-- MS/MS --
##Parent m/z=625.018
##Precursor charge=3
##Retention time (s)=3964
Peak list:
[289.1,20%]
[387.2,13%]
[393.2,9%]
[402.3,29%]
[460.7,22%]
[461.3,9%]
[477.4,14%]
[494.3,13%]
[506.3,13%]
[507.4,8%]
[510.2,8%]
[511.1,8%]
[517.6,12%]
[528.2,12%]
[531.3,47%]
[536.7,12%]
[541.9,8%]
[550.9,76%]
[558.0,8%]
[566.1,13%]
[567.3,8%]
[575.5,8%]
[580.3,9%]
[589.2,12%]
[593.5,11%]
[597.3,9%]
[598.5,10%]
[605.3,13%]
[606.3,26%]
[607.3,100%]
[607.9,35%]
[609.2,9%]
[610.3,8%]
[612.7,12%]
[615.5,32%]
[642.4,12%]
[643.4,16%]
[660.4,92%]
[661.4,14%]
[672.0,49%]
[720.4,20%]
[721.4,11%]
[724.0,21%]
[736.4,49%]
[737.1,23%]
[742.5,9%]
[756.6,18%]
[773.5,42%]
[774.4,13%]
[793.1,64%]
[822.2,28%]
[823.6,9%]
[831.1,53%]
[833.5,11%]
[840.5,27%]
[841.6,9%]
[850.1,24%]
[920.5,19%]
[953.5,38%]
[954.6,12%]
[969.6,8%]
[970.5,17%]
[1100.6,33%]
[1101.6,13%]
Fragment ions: 289.1 y2 +NR, 402.3 y3 +L, 531.3 y4 +E, 660.4 y5 +E, 773.5 y6 +L, 387.2 y6^2, 920.5 y7 +F, 517.6 y8^2 +L, 831.1 y14^2, 840.5 b8, 953.5 b9 +L, 477.4 b9^2, 1100.6 b10 +F, 550.9 b10^2, 607.3 b11^2 +L, 672.0 b12^2 +E, 736.4 b13^2 +E, 793.1 b14^2 +L, 850.1 b15^2 +N, 642.4 y5-H2O, 643.4 y5-NH3, 541.9 b10-H2O^2, 598.5 b11-H2O^2, 661.4 y5 13C, 774.4 y6 13C, 841.6 b8 13C, 954.6 b9 13C, 1101.6 b10 13C
Assignment: VLAAKEDILFLEELNR [99%]
Mods: none
Chemical formula: C85H141N21O26
Theoretical neutral mass: 1872.0357 Da
Intensity explained: 64%
Bond coverage: 9 of 15
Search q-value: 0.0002
Stretches of unproven order: V1-L2, A3-I8

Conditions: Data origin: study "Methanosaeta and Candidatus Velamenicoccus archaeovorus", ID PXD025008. Experimental condition: run type: fraction series; organism: Methanosaeta and Candidatus Velamenicoccus archaeovorus (enrichment culture); material: cells; medium: methanogenic medium with limonene as carbon source; extract: 10 000 S pellet (10kS cells); fraction: gel slice 01. Proteins were digested with trypsin. Spectra were acquired by CID fragmentation; the instrument was LTQ Orbitrap Velos. MS2 resolution: low (0.5 m/z tolerance).